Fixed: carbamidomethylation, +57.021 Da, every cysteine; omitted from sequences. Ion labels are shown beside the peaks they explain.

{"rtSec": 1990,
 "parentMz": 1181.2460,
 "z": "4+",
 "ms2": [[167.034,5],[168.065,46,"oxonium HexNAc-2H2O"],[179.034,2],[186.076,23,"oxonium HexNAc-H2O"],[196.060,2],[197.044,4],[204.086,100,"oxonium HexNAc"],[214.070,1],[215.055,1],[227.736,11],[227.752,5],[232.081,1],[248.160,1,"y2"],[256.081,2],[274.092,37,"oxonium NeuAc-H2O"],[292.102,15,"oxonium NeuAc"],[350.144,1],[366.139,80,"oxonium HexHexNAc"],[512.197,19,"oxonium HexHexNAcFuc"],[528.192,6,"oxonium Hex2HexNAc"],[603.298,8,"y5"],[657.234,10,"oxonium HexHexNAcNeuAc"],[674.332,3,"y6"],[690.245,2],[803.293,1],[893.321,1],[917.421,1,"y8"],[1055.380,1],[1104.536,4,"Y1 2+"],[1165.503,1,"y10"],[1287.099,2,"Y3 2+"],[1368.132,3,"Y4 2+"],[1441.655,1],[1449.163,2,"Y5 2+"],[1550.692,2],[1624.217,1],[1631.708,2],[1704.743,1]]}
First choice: AVISLLN(+2715.96)ETM(+15.99)NEAPEETK picked at isotope +1
Conf.: fairly high, 90%
Intensity explained: 88%
Backbone bonds with an ion: 5 of 17
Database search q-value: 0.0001
Precursor neutral mass: 4720.955 Da (M+1 peak)
Order not fixed by the main ion series: A1-E8, T9-M10, N11-E12, P14-E16, T17-K18

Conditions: The digesting enzyme was trypsin. The experiment used HCD for fragmentation.